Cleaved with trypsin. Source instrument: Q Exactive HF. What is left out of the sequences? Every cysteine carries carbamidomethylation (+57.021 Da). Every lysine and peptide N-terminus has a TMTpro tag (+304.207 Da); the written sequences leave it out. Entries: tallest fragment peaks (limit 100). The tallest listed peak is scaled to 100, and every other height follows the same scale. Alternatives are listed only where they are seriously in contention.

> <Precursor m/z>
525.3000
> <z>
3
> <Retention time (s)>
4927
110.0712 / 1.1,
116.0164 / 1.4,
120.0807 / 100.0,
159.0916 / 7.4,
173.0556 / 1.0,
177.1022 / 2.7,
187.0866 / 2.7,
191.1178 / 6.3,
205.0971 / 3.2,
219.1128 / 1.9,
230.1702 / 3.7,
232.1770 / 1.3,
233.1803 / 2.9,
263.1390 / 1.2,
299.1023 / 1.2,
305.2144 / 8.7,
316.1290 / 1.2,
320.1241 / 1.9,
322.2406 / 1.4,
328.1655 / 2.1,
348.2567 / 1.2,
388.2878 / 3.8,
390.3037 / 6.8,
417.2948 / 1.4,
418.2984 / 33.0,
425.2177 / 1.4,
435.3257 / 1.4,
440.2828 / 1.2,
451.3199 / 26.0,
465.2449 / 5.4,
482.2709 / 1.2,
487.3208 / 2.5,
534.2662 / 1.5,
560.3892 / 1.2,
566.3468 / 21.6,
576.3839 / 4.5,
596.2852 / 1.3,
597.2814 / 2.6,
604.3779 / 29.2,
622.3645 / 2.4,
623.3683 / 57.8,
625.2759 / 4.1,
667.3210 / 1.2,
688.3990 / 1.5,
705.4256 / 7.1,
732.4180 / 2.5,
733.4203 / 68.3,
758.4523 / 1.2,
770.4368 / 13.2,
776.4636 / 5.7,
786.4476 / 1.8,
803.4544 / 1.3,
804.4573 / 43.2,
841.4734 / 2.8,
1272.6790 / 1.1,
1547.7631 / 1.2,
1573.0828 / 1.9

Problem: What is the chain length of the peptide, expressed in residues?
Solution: Peptide length = 8 residues.

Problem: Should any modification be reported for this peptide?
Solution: No.

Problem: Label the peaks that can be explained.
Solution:
120.0807	immonium F
159.0916	immonium W
173.0556	internal GD
177.1022	internal FG-CO
191.1178	internal AF-CO
205.0971	internal FG
219.1128	internal AF
305.2144	tag ion
316.1290	internal WE
320.1241	internal FGD
390.3037	a1
418.2984	b1
451.3199	y1
566.3468	y2
576.3839	a2
604.3779	b2
623.3683	y3
705.4256	a3
733.4203	b3
770.4368	y4
776.4636	a4
786.4476	b4-H2O
804.4573	b4
841.4734	y5

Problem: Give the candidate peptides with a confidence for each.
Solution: LWEAFGDK 99%

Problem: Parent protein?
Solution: Autophagy-related protein 16-1 (Atg16l1, A0A0G2K9U6), residues 364 to 371 (shared; other genes: 1).

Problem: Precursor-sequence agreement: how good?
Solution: The expected m/z is 525.3005, making the error -1.0 ppm.

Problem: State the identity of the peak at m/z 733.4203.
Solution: m/z 733.4203, ion b3, the first 3 residues (LWE), charge 1+.